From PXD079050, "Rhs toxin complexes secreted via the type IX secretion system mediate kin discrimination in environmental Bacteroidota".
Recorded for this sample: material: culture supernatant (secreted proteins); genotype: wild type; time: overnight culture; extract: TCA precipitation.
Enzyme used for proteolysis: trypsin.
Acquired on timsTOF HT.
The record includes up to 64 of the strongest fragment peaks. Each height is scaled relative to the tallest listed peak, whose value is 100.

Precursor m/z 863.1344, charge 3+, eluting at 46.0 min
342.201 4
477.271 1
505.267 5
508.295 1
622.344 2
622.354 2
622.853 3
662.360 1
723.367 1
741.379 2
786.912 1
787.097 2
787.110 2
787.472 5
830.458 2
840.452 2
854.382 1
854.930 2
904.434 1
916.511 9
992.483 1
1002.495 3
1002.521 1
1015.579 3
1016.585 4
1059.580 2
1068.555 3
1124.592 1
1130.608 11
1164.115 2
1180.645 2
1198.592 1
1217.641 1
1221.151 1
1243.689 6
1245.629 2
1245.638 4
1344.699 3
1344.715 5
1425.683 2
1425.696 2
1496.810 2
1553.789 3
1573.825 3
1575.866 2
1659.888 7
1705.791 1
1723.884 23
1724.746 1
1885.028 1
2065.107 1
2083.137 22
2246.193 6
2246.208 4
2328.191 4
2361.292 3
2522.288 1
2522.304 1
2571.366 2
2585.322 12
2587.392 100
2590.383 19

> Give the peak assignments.
y7	787.472
y8	916.511
y9	1015.579
y9^2+	508.295
y10	1130.608
y11	1243.689
y11^2+	622.344
y17	1885.028
y19	2083.137
y20	2246.193
y21^3+	787.097
b3	342.201
b4	505.267
b9	1059.580
b11	1245.638
b12	1344.699
b14^2+	786.912
b21	2328.191
b22^2+	1221.151
y19-H2O	2065.107
a4	477.271
a11	1217.641
precursor	2587.392

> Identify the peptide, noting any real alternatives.
LDIYPTKVEGQ[Deamidated]VIN[Deamidated]VEGNDKILK
Confidence: 95%